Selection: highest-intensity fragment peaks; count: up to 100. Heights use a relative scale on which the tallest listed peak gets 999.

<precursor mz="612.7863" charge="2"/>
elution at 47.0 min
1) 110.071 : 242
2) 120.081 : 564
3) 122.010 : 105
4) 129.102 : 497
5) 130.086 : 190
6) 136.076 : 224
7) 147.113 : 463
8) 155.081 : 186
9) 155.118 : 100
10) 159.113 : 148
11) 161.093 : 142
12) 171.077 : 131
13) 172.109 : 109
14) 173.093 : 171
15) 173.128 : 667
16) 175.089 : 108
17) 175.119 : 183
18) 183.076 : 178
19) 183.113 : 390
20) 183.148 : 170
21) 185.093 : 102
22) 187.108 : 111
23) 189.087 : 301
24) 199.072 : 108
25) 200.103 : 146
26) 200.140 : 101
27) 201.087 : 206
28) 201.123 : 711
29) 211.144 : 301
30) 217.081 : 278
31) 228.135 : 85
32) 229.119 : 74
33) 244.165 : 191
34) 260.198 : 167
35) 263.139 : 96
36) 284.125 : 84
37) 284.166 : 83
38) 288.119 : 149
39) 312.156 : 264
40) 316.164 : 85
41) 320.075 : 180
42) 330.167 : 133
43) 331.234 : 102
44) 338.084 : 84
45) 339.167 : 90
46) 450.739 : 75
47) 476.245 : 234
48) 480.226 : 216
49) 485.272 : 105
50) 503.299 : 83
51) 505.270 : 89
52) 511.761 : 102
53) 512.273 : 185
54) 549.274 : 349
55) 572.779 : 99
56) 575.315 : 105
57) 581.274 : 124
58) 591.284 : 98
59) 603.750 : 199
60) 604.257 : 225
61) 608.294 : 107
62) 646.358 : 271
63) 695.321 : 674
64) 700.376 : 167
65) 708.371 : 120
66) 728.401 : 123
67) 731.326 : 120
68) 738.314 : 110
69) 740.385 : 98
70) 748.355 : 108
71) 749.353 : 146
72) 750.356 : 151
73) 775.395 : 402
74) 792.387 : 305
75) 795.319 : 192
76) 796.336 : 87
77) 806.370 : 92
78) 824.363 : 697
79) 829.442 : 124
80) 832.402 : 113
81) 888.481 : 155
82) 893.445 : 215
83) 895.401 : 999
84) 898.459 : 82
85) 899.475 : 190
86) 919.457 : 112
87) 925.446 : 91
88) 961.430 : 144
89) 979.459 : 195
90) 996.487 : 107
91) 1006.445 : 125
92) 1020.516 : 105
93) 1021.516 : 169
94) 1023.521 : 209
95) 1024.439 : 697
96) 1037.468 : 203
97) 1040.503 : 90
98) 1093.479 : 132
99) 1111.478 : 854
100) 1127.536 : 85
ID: LSEAESQC[+45.9877]ALK
Match confidence: 0.99
Modified residues: methylthio (MMTS) blocking on C8; Precursor error: +4.4 ppm; Explained intensity: 39%; Organism: Rattus norvegicus; Observed mass: 1223.558 Da; Order not fixed by the main ion series: none
Peak annotations: 129.10 -> y1-H2O, 130.09 -> y1-NH3, 147.11 -> y1, 173.13 -> a2, 183.11 -> b2-H2O, 201.12 -> b2, 260.20 -> y2, 288.12 -> internal SEA, 312.16 -> b3-H2O, 330.17 -> b3, 331.23 -> y3, 480.23 -> y4, 608.29 -> y5, 695.32 -> y6, 824.36 -> y7, 895.40 -> y8, 1024.44 -> y9, 1111.48 -> y10

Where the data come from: Biological source: Rattus norvegicus. Liver powder solubilised in 1% SDS, reduced with TCEP, alkylated with MMTS, SP4 cleanup, Lys-C/trypsin digestion, C18 desalting; 50 cm C18 nanoLC, 120 min gradient, Orbitrap Exploris 480 DDA with FAIMS (-40/-60 V). Recorded for this sample: strain: BXH6 recombinant inbred; material: liver; genotype: wild type. Proteins were subjected to digestion with trypsin. The instrument in this experiment was Orbitrap Exploris 480; ions were fragmented by HCD.